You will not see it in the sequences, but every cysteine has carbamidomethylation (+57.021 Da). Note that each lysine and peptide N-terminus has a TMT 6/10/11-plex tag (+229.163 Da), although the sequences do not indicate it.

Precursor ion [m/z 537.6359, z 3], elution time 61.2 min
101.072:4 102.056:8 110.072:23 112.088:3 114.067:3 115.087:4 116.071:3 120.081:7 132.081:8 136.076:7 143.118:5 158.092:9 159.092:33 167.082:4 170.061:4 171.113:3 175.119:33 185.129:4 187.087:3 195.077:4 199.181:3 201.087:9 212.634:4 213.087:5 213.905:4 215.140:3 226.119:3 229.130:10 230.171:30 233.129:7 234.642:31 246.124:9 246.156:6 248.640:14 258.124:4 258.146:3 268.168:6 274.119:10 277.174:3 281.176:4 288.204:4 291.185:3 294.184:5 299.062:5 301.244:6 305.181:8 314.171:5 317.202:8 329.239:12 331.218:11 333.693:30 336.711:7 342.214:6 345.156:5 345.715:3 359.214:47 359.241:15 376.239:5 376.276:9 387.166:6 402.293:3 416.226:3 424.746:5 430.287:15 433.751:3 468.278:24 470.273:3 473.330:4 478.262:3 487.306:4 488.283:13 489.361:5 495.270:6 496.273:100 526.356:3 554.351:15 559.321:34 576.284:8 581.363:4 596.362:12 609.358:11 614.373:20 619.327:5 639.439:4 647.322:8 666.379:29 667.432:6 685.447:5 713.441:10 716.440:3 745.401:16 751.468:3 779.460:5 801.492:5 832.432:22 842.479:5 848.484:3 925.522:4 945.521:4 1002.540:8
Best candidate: EHLGLSWAELAR
Confidence in the match: confident
Mods: only the fixed ones | Elemental formula: C70[13C]4H116N19[15N]O20 | Theoretical neutral mass: 1609.8779 Da | From protein: Ankyrin-1 (Ank1, Q02357) | Residues: 1408-1419 | Observed mass: 1609.886 Da | Stretches of unproven order: none
Fragment annotation: 175.119 y1, 246.156 y2, 359.241 y3, 488.283 y4, 559.321 y5, 745.401 y6, 832.432 y7, 945.521 y8, 1002.540 y9, 359.214 b1, 496.273 b2, 248.640 b2 2+, 609.358 b3, 305.181 b3 2+, 666.379 b4, 333.693 b4 2+, 779.460 b5, 433.751 b6 2+, 158.092 y1-NH3, 229.130 y2-NH3, 342.214 y3-NH3, 470.273 y4-H2O, 478.262 b2-H2O, 848.484 b6-H2O, 424.746 b6-H2O 2+, 331.218 a1, 468.278 a2, 581.363 a3, 751.468 a5, 143.118 internal-LG-CO, 171.113 internal-LG, 185.129 internal-LA, 201.087 internal-AE, 246.124 internal-SW-CO, 258.124 internal-WA, 258.146 internal-GLS, 274.119 internal-SW, 314.171 internal-AEL, 345.156 internal-SWA, 387.166 internal-WAE, 102.056 imm(E), 110.072 imm(H), 112.088 imm(R-NH3), 159.092 imm(W), 230.171 tag ion

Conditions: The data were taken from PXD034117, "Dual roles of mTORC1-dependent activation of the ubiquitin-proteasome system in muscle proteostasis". Species of origin: Mus musculus. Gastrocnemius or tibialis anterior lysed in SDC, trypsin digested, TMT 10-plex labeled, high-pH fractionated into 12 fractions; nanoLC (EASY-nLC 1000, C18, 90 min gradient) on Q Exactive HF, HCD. Conditions of this sample: material: skeletal muscle. Protease: trypsin. Data acquired on Q Exactive HF.